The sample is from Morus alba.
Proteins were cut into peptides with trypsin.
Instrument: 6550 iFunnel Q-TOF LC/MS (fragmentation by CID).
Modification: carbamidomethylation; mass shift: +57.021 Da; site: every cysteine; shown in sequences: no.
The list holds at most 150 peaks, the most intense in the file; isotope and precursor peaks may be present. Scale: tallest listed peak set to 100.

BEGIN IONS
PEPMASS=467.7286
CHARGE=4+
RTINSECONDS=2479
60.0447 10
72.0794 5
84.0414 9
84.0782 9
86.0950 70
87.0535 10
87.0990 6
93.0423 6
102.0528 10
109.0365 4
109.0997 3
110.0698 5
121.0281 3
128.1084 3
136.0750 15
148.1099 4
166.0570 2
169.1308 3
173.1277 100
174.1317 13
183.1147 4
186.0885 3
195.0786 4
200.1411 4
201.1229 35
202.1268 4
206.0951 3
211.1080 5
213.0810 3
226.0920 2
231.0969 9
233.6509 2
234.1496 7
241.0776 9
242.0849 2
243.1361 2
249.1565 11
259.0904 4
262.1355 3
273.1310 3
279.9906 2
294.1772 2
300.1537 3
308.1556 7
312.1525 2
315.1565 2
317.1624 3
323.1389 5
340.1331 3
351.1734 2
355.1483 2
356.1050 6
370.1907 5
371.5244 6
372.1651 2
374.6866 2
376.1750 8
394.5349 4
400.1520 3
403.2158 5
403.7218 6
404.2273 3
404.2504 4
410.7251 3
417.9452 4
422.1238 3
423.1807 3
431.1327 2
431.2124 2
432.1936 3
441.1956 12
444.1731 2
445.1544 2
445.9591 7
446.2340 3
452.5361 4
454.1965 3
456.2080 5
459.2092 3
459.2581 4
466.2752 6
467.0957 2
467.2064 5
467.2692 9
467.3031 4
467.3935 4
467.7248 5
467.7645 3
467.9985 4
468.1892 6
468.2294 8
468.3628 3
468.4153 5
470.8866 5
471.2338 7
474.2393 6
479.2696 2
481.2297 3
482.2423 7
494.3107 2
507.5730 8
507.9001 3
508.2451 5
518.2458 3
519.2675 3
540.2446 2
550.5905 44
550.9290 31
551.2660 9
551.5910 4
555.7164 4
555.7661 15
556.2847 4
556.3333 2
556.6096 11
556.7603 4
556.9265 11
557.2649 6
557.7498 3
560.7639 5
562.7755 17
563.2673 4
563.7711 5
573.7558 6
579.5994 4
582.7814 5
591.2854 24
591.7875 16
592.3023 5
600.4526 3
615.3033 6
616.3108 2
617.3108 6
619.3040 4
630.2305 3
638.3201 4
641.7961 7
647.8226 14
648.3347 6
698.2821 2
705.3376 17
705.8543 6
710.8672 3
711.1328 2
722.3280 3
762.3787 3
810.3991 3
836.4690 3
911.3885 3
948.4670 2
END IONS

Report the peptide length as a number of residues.
The peptide has 16 residues.

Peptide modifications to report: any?
The answer is no.

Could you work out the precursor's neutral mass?
Applying (m/z − 1.00728) × 4 yields 1866.885 Da.

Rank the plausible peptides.
SIEEDIAYHATGDYRK
ID confidence: 99%
Could also be: none in contention

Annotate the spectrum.
60.0447 a1, 86.0950 L/I immonium, 87.0990 L/I immonium isotope, 110.0698 H immonium, 136.0750 Y immonium, 173.1277 a2, 174.1317 a2 isotope, 183.1147 b2-H2O, 201.1229 b2, 202.1268 b2 isotope, 231.0969 int EE-CO, 259.0904 int EE, 300.1537 int DIA, 312.1525 b3-H2O, 370.1907 y6++, 372.1651 int AYH, 394.5349 y10+++, 431.2124 a4, 441.1956 b4-H2O, 459.2092 b4, 467.7248 p++++, 474.2393 y8++, 555.7661 y9++, 582.7814 y10-NH3++, 591.2854 y10++, 591.7875 y10++ isotope, 638.3201 y5, 647.8226 y11++, 705.3376 y12++, 810.3991 y7

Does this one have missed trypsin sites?
1 (after R15).

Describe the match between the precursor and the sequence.
Theoretical m/z 467.7260; mass error +5.6 ppm.

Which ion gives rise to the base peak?
Peak at m/z 173.1277, assigned a2: the first 2 residues (SI), charge 1+, minus CO.

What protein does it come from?
Annexin (L484_022108, W9QYY2, Morus notabilis), residues 132 to 147.